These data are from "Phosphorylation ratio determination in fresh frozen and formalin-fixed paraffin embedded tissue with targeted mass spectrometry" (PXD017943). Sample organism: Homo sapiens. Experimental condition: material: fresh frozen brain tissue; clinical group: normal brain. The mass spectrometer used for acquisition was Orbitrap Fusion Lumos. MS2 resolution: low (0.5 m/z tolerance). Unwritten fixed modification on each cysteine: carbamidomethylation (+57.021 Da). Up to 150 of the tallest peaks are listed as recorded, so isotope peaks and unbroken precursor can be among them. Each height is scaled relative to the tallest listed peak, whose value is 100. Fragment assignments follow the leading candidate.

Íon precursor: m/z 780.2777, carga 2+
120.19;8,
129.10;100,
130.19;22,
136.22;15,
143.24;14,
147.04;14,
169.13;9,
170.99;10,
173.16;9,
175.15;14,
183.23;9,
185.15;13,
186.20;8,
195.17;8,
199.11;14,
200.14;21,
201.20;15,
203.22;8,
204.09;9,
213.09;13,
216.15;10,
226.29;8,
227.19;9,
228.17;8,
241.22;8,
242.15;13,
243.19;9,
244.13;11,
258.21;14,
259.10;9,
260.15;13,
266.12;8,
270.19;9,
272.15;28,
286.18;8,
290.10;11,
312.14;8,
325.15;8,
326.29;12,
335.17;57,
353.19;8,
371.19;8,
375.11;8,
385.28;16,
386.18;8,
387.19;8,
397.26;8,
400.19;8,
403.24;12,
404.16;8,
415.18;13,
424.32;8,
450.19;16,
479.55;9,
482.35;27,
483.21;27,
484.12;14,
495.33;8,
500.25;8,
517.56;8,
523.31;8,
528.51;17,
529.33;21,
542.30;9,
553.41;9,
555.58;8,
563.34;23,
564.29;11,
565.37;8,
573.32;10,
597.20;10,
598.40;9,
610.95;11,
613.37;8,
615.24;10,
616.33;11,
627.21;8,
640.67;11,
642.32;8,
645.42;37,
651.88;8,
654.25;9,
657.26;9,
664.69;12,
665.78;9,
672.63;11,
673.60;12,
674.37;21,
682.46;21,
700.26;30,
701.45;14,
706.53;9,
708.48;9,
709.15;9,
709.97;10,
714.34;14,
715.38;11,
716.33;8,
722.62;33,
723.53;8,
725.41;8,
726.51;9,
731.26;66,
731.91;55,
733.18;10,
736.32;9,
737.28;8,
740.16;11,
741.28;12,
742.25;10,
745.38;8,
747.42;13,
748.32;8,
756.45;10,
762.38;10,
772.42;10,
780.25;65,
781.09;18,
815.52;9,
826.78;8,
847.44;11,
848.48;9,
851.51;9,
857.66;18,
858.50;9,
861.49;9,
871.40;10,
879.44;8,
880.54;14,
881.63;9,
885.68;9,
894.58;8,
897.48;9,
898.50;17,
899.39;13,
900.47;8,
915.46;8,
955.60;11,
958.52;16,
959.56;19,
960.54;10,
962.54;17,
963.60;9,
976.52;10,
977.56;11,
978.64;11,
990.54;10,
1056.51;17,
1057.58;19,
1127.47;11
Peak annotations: y1 at 175.15; y2 at 335.17; y3 at 450.19; y4 at 563.34; y5 at 700.26; y6 at 847.44; y7 at 962.54; y11 2+ at 722.62; b2 at 173.16; b10 2+ at 613.37; y10-H3PO4 2+ at 645.42; b3-H3PO4 at 242.15; b4-H3PO4 at 371.19; b5-H3PO4 at 500.25; b6-H3PO4 at 615.24; b7-H3PO4 at 762.38; b10-H3PO4 at 1127.47; a3 at 312.14; parent-H3PO4 2+ at 731.26; Imm-F at 120.19; y4 iso1 at 564.29; y5 iso1 at 701.45; y7 iso1 at 963.60
Peptide call: DGS(+79.97)EEDFHLDCR
Reliability: 0.99
Precursor mass error: +0.8 ppm
Intensity explained: 21%
Cleavages seen: 9 of 11
Taxon: Homo sapiens
Measured neutral mass: 1558.541 Da